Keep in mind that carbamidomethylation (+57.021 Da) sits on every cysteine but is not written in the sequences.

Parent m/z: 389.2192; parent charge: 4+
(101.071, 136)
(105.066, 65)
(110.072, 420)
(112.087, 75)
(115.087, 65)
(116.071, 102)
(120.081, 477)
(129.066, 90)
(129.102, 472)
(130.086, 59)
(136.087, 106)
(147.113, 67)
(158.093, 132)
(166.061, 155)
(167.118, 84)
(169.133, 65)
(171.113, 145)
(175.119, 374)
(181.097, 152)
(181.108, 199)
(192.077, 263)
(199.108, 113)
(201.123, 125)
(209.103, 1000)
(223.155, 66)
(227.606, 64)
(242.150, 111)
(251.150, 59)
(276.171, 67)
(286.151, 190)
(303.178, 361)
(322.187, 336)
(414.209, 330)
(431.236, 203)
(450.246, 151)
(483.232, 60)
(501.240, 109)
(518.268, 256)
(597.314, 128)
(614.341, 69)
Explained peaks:
- y1 +R, 175.119
- y2 +Q, 303.178
- y3 +Q, 431.236
- y4 +S, 518.268
- b2 +AH, 209.103
- b3 +I, 322.187
- b4 +Q, 450.246
- b5 +F, 597.314
- y1-NH3, 158.093
- y2-NH3, 286.151
- y3-NH3, 414.209
- y4-NH3, 501.240
- a2, 181.108
- int. PT-CO, 171.113
- int. PT-H2O, 181.097
- int. PT, 199.108
- int. LS, 201.123
- int. HI-CO, 223.155
- int. IQ, 242.150
- int. HI, 251.150
- int. FK, 276.171
- imm(Q), 101.071
- imm(H), 110.072
- imm(R-NH3), 112.087
- imm(F), 120.081
Peptide matches:
* AHIQFKPTLSQQR - 0.99
Mods: none
Molecular formula: C69H112N22O19
Matched intensity: 76%
Backbone bonds with an ion: 8 of 12
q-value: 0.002
Protein: Inter alpha-trypsin inhibitor, heavy chain 4 (Itih4, F7EYF5)
Organism: Rattus norvegicus
Measured neutral mass: 1552.848 Da
Order not fixed by the main ion series: A1-H2, K6-L9

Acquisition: Origin (species): Rattus norvegicus. Recorded for this sample: method: nanoLC-MS/MS, data-dependent acquisition, label-free. Proteins were subjected to digestion with trypsin.